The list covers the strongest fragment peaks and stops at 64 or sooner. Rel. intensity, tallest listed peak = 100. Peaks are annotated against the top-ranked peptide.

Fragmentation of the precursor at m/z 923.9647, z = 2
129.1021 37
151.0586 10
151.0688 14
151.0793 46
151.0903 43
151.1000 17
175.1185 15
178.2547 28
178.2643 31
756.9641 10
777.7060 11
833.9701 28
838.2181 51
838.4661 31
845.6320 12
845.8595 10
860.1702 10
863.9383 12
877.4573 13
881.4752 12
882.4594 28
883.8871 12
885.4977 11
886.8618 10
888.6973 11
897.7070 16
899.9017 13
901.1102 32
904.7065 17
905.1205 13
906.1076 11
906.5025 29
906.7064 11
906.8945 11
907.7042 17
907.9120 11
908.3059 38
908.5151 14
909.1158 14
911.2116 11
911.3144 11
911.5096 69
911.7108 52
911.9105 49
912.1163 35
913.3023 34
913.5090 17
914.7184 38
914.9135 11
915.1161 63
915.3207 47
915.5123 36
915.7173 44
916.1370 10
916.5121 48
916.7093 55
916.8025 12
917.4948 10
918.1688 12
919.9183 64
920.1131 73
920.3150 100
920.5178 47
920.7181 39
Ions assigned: -
Putative peptide: unknown

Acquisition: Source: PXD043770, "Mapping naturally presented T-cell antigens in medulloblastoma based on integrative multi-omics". Origin (species): Homo sapiens. Sample details: material: brain tumor tissue; clinical group: medulloblastoma; extract: HLA class II immunoprecipitation (Tü39 and L243). Take into account that no protease digestion was applied to these peptides. Fragment spectra were generated by HCD and measured on Orbitrap Fusion Lumos.